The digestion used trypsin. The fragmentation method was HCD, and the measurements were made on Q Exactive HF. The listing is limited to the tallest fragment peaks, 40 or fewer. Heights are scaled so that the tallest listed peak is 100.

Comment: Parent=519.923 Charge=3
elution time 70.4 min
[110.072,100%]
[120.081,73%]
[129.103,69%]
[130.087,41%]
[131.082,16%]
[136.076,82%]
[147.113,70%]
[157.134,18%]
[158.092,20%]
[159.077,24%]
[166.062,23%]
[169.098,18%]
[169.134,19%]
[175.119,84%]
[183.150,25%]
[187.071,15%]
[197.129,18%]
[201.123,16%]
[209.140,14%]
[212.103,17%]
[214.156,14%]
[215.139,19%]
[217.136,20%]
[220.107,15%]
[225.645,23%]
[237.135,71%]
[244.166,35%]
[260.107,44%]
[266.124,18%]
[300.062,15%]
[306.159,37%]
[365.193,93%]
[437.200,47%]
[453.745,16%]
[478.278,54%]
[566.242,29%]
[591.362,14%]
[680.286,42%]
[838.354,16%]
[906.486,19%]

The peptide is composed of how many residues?
It contains 13 residues.

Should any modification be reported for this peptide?
No reportable modification.

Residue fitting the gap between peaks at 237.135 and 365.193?
The peaks are 128.058 apart, matching glutamine (Q) with residue mass 128.059.

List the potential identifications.
VHQILEGTNEMMR
Confidence: near certain, 99%

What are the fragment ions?
- 110.072: Imm-H
- 131.082: internal-GT-CO
- 158.092: y1-NH3
- 159.077: internal-GT
- 175.119: y1
- 187.071: internal-EG
- 209.140: a2
- 237.135: b2
- 266.124: internal-HQ
- 306.159: y2
- 365.193: b3
- 437.200: y3
- 478.278: b4
- 566.242: y4
- 591.362: b5
- 680.286: y5
- 838.354: y7

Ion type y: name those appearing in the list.
y1, y2, y3, y4, y5 and y7.

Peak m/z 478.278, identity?
The ion b4 gives the peak at m/z 478.278; it corresponds to the first 4 residues (VHQI), charge 1+.